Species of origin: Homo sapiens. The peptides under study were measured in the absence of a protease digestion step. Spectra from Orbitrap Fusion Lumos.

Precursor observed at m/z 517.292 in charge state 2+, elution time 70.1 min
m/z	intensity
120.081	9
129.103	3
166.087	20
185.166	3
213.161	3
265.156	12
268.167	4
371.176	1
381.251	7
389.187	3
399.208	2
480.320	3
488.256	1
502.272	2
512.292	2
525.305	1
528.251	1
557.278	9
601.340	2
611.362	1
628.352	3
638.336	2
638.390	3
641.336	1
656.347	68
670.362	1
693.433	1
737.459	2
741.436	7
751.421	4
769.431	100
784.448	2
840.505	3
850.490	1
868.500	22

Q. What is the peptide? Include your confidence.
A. KEMPAVLVF (prob. 0.99)

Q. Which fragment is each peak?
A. 120.08 [imm F]; 166.09 [y1]; 185.17 [internal-VL-CO]; 213.16 [internal-VL]; 265.16 [y2]; 268.17 [internal-PAV]; 371.18 [b3-H2O]; 381.25 [internal-PAVL]; 389.19 [b3]; 399.21 [internal-MPAV]; 480.32 [internal-PAVLV]; 557.28 [b5]; 628.35 [a6]; 638.34 [b6-H2O]; 656.35 [b6]; 741.44 [a7]; 751.42 [b7-H2O]; 769.43 [b7]; 840.51 [a8]; 850.49 [b8-H2O]; 868.50 [b8]

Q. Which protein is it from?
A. Protein disulfide-isomerase TMX3 (TMX3, Q96JJ7), residues 195 to 203.

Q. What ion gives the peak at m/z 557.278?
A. m/z 557.278 is due to b5, that is, the first 5 residues (KEMPA), charge 1+.